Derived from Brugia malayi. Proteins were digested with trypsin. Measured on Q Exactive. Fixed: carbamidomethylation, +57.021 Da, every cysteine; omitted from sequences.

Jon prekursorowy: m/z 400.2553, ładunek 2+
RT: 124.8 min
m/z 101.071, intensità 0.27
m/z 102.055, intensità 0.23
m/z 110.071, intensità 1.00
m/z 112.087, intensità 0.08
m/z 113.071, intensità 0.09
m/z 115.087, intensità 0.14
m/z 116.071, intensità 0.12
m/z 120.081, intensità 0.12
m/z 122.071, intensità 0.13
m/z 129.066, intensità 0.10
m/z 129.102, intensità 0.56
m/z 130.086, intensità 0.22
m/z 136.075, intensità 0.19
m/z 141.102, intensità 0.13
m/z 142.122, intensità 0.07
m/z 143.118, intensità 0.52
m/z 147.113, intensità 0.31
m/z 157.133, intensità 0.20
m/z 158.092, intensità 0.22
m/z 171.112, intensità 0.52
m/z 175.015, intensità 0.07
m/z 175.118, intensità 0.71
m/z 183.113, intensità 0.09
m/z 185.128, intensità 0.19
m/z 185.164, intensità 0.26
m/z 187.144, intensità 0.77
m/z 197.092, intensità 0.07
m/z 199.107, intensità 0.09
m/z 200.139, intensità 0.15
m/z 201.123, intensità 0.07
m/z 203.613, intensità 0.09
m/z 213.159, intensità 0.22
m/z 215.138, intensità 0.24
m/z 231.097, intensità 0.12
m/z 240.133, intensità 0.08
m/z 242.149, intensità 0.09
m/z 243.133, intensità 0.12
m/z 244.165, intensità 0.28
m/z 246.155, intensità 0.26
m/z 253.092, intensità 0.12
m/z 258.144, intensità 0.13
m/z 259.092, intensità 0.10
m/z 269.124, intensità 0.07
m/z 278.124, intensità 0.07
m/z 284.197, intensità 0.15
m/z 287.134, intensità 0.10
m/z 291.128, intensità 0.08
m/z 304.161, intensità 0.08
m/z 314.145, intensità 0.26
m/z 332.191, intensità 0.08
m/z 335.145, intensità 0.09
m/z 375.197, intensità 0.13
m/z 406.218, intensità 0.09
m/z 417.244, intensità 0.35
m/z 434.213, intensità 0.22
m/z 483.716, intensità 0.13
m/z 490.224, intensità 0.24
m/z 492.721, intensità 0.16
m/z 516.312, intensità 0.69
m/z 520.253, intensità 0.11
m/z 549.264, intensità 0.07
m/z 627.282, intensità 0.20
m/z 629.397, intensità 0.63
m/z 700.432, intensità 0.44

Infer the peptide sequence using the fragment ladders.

For precursor m/z 400.2553 and charge 2+: neutral mass 798.496 Da.

y series from the C-terminal end, starting value H2O + H+ (19.018):
y1 175.118: +156.100 = R
y2 304.161: +129.043 = E
y3 417.244: +113.083 = L/I
y4 516.312: +99.068 = V
y5 629.397: +113.085 = L/I
y6 700.432: +71.035 = A
From: last y ion; to: whole peptide (MH+); difference: 99.07 = V

From the N-terminus, the b series, with one proton (1.007) as its origin:
b2 171.112: +170.105 = a gap, perhaps A + V, or G + L/I
b3 284.197: +113.085 = L/I

Matched peptide: VAIVLER. Calculated mass: 798.496 Da. The steps do not tell L from I, so the letters chosen there are not shown by the ladders.

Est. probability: 0.99
Annotated peaks: 175.118 y(1), 516.312 y(4), 629.397 y(5), 171.112 b(2), 143.118 a(2), 700.432 y(6), 417.244 y(3), 102.055 imm. E, 158.092 y(1)-NH3, 284.197 b(3), 287.134 y(2)-NH3, 112.087 imm. R-NH3, 304.161 y(2)